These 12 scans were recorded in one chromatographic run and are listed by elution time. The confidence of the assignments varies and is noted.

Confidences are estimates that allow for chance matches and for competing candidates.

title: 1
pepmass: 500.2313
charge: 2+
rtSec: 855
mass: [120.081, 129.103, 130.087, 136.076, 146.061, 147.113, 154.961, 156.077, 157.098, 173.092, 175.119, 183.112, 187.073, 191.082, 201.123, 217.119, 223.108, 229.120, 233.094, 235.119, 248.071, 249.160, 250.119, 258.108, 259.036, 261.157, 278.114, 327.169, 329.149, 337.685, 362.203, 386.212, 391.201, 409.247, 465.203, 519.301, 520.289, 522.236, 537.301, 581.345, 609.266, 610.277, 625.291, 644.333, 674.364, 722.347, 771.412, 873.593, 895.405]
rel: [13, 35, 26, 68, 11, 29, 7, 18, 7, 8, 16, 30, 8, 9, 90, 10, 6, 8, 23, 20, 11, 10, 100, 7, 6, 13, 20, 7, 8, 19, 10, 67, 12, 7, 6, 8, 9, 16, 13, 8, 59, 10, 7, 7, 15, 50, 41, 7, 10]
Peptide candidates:
  NYISC[Carbamidomethyl]TNK: 99%
Theoretical neutral mass: 998.4491 Da; Bond coverage: 6 of 7; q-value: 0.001; Residues whose order the peaks leave open: N1-Y2
Ions assigned:
129.103 → y_1-18
130.087 → y_1-17
136.076 → imm Y
147.113 → y_1
250.119 → a_2
261.157 → y_2
278.114 → b_2
362.203 → y_3
391.201 → b_3
522.236 → y_4
609.266 → y_5
722.347 → y_6

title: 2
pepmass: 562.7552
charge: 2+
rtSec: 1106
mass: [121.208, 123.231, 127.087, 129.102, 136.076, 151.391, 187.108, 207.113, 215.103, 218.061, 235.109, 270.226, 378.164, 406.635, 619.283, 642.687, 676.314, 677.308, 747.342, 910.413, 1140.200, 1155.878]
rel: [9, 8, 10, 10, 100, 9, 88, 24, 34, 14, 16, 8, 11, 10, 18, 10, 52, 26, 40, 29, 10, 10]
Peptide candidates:
  DVYAGPC[Carbamidomethyl]SQK: 85%
Theoretical neutral mass: 1123.4968 Da; Bond coverage: 4 of 9; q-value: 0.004; Residues whose order the peaks leave open: D1-V2, P6-K10
Ions assigned:
129.102 → y_1-18
136.076 → imm Y
187.108 → a_2
207.113 → internal-YA-28
215.103 → b_2
235.109 → internal-YA
378.164 → b_3
619.283 → y_5
676.314 → y_6
747.342 → y_7
910.413 → y_8

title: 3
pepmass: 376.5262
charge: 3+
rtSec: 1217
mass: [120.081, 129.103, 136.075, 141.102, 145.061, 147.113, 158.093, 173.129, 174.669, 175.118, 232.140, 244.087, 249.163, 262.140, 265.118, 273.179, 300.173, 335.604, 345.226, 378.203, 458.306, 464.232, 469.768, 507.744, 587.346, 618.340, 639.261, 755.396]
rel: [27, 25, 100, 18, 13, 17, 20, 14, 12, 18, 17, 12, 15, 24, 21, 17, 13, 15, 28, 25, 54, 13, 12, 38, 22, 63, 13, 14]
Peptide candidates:
  LSGDHC[Carbamidomethyl]IIGR: 99%
Theoretical neutral mass: 1126.5553 Da; Bond coverage: 8 of 9; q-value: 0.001; Residues whose order the peaks leave open: G3-D4
Ions assigned:
145.061 → internal-SG
158.093 → y_1-17
173.129 → a_2
175.118 → y_1
232.140 → y_2
345.226 → y_3
378.203 → y_6^2+
458.306 → y_4
464.232 → y_8^2+
507.744 → y_9^2+
618.340 → y_5
755.396 → y_6

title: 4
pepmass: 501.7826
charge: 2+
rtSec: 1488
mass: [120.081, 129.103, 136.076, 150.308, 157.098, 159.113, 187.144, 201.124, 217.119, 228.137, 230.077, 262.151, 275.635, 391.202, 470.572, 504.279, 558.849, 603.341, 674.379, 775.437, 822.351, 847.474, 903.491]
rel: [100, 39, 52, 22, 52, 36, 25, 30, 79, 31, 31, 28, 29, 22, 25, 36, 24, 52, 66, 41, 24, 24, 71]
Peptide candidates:
  VGATAVLESR: 99%
Theoretical neutral mass: 1001.5506 Da; Bond coverage: 7 of 9; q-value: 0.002; Residues whose order the peaks leave open: L7-E8, S9-R10
Ions assigned:
129.103 → a_2
157.098 → b_2
228.137 → b_3
262.151 → y_2
504.279 → y_4
603.341 → y_5
674.379 → y_6
775.437 → y_7
903.491 → y_9

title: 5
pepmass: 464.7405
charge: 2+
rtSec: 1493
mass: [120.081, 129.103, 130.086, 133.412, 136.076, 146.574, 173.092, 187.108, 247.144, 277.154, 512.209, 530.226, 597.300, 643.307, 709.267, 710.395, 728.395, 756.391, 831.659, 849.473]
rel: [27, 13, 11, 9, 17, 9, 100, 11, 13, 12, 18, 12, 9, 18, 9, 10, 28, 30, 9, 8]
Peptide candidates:
  EEDRIIPG: 65%
Ions assigned:
173.092 → y_2
512.209 → b_4-18
530.226 → b_4
643.307 → b_5
728.395 → a_6
756.391 → b_6

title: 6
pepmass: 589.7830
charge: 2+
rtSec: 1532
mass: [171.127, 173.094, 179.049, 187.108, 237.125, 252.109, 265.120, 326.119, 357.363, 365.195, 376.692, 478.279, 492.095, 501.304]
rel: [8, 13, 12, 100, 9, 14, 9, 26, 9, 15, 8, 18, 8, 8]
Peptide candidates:
  GGHILPC[Carbamidomethyl]QEPA: 70%
Ions assigned:
187.108 → y_2
252.109 → b_3
365.195 → b_4
478.279 → b_5

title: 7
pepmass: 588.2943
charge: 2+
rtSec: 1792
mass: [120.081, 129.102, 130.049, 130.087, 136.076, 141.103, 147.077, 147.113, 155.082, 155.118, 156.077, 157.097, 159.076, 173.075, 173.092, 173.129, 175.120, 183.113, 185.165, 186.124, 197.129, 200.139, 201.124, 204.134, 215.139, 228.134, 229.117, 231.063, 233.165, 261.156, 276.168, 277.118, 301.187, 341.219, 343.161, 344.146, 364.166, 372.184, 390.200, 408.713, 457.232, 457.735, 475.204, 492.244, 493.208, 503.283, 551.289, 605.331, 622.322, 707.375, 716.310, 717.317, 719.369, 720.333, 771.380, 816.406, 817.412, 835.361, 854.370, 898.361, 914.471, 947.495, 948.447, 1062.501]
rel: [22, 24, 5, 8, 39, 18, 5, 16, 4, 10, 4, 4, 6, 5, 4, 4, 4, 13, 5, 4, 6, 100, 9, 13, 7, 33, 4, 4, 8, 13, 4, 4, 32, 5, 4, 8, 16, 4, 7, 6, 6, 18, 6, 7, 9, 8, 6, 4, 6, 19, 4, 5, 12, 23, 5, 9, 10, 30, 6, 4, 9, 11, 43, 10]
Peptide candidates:
  IDDINLSETR: 90%
Theoretical neutral mass: 1174.5830 Da; Bond coverage: 9 of 9; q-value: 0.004; Residues whose order the peaks leave open: none
Ions assigned:
175.120 → y_1
201.124 → a_2
229.117 → b_2
276.168 → y_2
344.146 → b_3
457.232 → b_4
492.244 → y_4
605.331 → y_5
719.369 → y_6
771.380 → b_7
947.495 → y_8
1062.501 → y_9

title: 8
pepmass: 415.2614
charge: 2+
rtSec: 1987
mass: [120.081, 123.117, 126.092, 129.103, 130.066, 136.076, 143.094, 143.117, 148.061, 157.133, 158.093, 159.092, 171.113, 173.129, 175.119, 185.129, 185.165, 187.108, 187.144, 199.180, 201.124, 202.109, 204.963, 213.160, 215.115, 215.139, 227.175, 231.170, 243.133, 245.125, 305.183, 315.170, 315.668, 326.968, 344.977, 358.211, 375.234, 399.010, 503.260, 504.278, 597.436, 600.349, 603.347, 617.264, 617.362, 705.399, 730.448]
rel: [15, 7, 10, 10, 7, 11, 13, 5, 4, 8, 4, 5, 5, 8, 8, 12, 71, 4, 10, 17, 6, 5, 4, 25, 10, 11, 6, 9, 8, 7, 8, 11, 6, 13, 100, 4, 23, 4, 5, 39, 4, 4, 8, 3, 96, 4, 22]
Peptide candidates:
  VLLELSR: 99%
Theoretical neutral mass: 828.5069 Da; Bond coverage: 5 of 6; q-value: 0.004; Residues whose order the peaks leave open: L5-S6
Ions assigned:
158.093 → y_1-17
173.129 → internal-LS-28
175.119 → y_1
185.165 → a_2
199.180 → internal-LL-28
201.124 → internal-LS
213.160 → b_2
215.139 → internal-LE-28
227.175 → internal-LL
243.133 → internal-LE
245.125 → y_2-17
358.211 → y_3-17
375.234 → y_3
504.278 → y_4
617.362 → y_5
730.448 → y_6

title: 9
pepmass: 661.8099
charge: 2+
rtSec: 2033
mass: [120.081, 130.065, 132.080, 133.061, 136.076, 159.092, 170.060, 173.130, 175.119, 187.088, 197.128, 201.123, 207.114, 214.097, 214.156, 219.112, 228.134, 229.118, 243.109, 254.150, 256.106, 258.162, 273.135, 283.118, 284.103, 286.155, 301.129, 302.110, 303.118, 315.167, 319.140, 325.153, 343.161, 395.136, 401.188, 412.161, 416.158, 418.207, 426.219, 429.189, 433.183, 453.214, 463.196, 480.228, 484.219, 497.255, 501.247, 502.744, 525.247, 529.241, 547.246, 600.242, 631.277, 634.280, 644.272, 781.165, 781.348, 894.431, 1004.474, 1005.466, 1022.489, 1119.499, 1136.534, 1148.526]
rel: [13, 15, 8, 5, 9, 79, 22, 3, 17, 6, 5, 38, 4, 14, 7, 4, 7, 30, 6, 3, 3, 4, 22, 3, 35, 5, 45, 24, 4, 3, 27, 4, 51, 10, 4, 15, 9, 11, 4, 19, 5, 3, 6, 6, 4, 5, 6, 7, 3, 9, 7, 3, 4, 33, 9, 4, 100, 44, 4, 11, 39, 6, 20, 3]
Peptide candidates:
  WNQIFSENER: 99%
Theoretical neutral mass: 1321.6051 Da; Bond coverage: 8 of 9; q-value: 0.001; Residues whose order the peaks leave open: N8-E9
Ions assigned:
120.081 → imm F
159.092 → imm W
175.119 → y_1
243.109 → internal-NQ
273.135 → a_2
283.118 → b_2-18
284.103 → b_2-17
286.155 → y_2-18
301.129 → b_2
412.161 → b_3-17
418.207 → y_3
429.189 → b_3
502.744 → y_8-18^2+
525.247 → b_4-17
529.241 → y_4-18
547.246 → y_4
634.280 → y_5
781.348 → y_6
894.431 → y_7
1004.474 → y_8-18
1005.466 → y_8-17
1022.489 → y_8
1119.499 → y_9-17
1136.534 → y_9

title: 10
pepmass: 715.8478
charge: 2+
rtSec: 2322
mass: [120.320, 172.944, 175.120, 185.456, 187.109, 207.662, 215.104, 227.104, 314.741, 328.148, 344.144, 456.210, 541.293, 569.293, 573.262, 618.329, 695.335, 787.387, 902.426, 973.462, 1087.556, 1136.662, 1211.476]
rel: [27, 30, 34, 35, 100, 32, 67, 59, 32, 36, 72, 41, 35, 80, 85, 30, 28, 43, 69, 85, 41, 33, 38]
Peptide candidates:
  DVELADTLPEGDR picked at isotope +1: 99%
Theoretical neutral mass: 1428.6733 Da; Bond coverage: 7 of 12; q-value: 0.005; Residues whose order the peaks leave open: D1-V2, T7-L8, P9-D12
Ions assigned:
175.120 → y_1
187.109 → a_2
215.104 → b_2
227.104 → internal-PE
344.144 → b_3
573.262 → y_5
787.387 → y_7
902.426 → y_8
973.462 → y_9

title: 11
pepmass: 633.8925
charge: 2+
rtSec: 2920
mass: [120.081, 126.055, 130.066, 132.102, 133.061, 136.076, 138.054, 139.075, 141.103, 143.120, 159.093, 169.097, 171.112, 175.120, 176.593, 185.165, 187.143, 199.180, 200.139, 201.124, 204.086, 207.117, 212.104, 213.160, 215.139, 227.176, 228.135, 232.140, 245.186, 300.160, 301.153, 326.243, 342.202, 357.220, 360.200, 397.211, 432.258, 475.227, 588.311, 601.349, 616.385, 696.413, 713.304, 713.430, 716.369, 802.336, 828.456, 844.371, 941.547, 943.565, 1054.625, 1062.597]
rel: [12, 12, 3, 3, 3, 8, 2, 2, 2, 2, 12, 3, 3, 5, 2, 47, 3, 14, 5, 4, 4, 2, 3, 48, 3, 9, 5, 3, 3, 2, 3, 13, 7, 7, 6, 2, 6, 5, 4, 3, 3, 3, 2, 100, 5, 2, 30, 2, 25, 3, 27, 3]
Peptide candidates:
  VIILDPAISIGR: 99%
Theoretical neutral mass: 1265.7707 Da; Bond coverage: 8 of 11; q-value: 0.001; Residues whose order the peaks leave open: V1-I2, A7-I8, S9-I10
Ions assigned:
141.103 → internal-PA-28
169.097 → internal-PA
171.112 → internal-IG
175.120 → y_1
185.165 → a_2
199.180 → internal-II-28
201.124 → internal-IS
213.160 → b_2
227.176 → internal-II
232.140 → y_2
326.243 → b_3
342.202 → internal-ILD
357.220 → y_7^2+
397.211 → internal-LDPA
432.258 → y_4
616.385 → y_6
696.413 → y_7-17
713.430 → y_7
828.456 → y_8
941.547 → y_9
1054.625 → y_10

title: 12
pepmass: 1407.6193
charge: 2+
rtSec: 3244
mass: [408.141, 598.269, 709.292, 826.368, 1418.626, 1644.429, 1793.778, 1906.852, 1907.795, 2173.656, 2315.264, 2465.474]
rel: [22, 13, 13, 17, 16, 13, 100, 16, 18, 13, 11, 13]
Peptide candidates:
  YDEMVAAQIPYDVQYSDIDYMER: 90%
Theoretical neutral mass: 2813.2200 Da; Bond coverage: 7 of 22; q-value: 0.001; Residues whose order the peaks leave open: Y1-E3, M4-A6, A7-Q8, P10-D12, V13-D17, I18-D19, Y20-R23
Ions assigned:
408.141 → b_3
598.269 → y_4
709.292 → b_6
826.368 → y_6
1418.626 → y_11
1793.778 → y_14
1906.852 → y_15

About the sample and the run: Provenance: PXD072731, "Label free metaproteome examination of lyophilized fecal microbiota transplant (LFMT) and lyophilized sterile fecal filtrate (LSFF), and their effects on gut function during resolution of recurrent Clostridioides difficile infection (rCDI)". Origin (species): Homo sapiens. Products resuspended in water, centrifuged into soluble and insoluble fractions; SDS boiling, bead-beating, FASP trypsin/LysC digestion, C18 cleanup; label-free DDA on Vanquish Neo nanoLC with EASY-Spray C18 column and Orbitrap Exploris 480. The peptides come from proteins digested with trypsin. Instrument used: Orbitrap Exploris 480. Fragmentation used: HCD.